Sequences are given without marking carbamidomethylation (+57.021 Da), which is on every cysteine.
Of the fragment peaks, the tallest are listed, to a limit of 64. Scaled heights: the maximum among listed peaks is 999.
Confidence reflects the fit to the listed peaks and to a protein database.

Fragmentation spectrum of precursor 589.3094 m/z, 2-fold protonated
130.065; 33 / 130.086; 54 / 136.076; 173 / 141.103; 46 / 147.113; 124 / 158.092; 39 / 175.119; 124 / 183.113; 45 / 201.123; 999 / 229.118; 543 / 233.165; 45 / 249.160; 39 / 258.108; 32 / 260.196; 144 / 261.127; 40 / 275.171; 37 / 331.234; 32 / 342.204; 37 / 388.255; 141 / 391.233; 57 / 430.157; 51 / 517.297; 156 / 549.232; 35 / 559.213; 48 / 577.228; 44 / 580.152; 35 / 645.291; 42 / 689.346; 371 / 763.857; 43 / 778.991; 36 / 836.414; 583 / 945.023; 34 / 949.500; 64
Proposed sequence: DLIFGDEGALK
Confidence in the match: 99%
Calculated mass: 1176.6027 Da
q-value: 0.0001
Observed mass: 1176.604 Da
Residues the ladder does not order: D1-L2, G5-D6
Marked peaks: y1-NH3+ 130.086 | y1+ 147.113 | a2+ 201.123 | b2+ 229.118 | internal EGA 258.108 | y2+ 260.196 | y3+ 331.234 | b3+ 342.204 | y4+ 388.255 | y5+ 517.297 | y7+ 689.346 | y8+ 836.414 | y9+ 949.500

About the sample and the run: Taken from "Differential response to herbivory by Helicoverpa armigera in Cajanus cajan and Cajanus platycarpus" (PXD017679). The sample was obtained from Cajanus cajan. Recorded for this sample: material: leaf. The enzyme used for digestion was trypsin. The instrument in this experiment was Q Exactive HF.